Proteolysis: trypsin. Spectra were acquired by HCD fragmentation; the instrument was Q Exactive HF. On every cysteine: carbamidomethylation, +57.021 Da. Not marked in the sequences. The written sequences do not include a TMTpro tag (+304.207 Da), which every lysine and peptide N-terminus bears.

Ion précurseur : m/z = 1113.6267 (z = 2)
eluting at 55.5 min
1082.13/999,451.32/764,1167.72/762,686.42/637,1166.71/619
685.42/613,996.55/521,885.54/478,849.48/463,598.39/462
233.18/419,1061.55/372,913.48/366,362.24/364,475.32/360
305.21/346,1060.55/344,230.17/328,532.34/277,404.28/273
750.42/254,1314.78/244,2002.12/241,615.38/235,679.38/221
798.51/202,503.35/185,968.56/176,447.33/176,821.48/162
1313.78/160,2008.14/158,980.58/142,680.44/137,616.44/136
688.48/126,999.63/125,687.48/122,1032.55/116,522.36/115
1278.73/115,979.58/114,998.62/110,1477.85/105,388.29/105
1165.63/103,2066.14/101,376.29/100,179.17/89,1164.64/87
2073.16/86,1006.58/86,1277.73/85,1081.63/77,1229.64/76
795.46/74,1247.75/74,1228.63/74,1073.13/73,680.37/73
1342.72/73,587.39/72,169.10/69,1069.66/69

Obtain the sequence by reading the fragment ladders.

With a charge of 2+, the precursor at m/z 1113.6267 amounts to 2225.239 Da as a neutral molecule.

The y-ion series, read from the C-terminus, with a start of 19.018 (water plus a proton):
y1 451.32: +432.30 = K(+304.21)
y2 598.39: +147.07 = F
y3 685.42: +87.03 = S
y4 798.51: +113.09 = L/I
y5 885.54: +87.03 = S
y6 998.62: +113.08 = L/I
y7 1069.66: +71.04 = A
y8 1166.71: +97.05 = P
y9 1313.78: +147.07 = F
MH+ exceeds the last y ion by 912.47, corresponding to residues not identified by this step

Stepping through the b ions from the N-terminus, beginning from a proton (1.007):
b1 362.24: +361.23 = G with the terminal +304.21
b2 475.32: +113.08 = L/I
b3 532.34: +57.02 = G
b4 679.38: +147.04 = M(+15.99)
b5 750.42: +71.04 = A
b6 913.48: +163.06 = Y
b7 1060.55: +147.07 = F
b9 1228.63: +168.08 = a gap consistent with A + P

Match = GLGM[Oxidation]AYFPAISLSFK, mass (calc.) = 2225.242 Da. Caveat: nothing in these steps tells L from I.

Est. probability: 0.99
Fragment assignments:
- y1, 451.32
- y8 iso1, 1167.72
- b5-CH4SO, 686.42
- y8, 1166.71
- y3, 685.42
- b7-CH4SO, 996.55
- y5, 885.54
- b6-CH4SO, 849.48
- y2, 598.39
- b7 iso1, 1061.55
- b6, 913.48
- b1, 362.24
- b2, 475.32
- cleaved tag, 305.21
- b7, 1060.55
- b3, 532.34
- b5, 750.42
- y9 iso1, 1314.78
- b4-CH4SO, 615.38
- b4, 679.38
- y4, 798.51
- a2, 447.33
- y9, 1313.78
- y6 iso1, 999.63
- a7, 1032.55
- b10-CH4SO iso1, 1278.73
- y6, 998.62
- b12-CH4SO, 1477.85
- b9-CH4SO iso1, 1165.63
- b9-CH4SO, 1164.64
- b10-CH4SO, 1277.73
- precursor-CH4SO++, 1081.63
- b9 iso1, 1229.64
- b9, 1228.63
- y7, 1069.66